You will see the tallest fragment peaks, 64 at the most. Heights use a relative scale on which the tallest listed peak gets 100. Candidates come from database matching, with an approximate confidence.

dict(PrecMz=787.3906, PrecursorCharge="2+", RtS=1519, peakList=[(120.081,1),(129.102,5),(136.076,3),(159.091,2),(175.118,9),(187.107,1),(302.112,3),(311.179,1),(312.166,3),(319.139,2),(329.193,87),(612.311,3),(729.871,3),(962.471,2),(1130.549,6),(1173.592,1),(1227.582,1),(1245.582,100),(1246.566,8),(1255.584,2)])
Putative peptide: DVSGTFAQRPADPGR [90%]
Modifications: none; Chemical formula: C66H104N22O23; Share of listed intensity explained: 89%; Cleavages seen: 5 of 14; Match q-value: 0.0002; Protein: Dopey N-terminal domain-containing protein (SMACR_00389, A0A8S8ZNZ1); Protein positions: 783-797; Taxon: Sordaria macrospora; Precursor neutral mass: 1572.767 Da; Residues whose order the peaks leave open: V2-R9, P10-A11, P13-G14
Peak labels: 120.081 = imm(F); 175.118 = y1; 187.107 = a2; 311.179 = y3-H2O; 312.166 = y3-NH3; 329.193 = y3; 612.311 = y6; 729.871 = y14++; 962.471 = b9; 1130.549 = b11; 1227.582 = b12-H2O; 1245.582 = b12

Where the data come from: Derived from Sordaria macrospora. The proteins underwent trypsin digestion.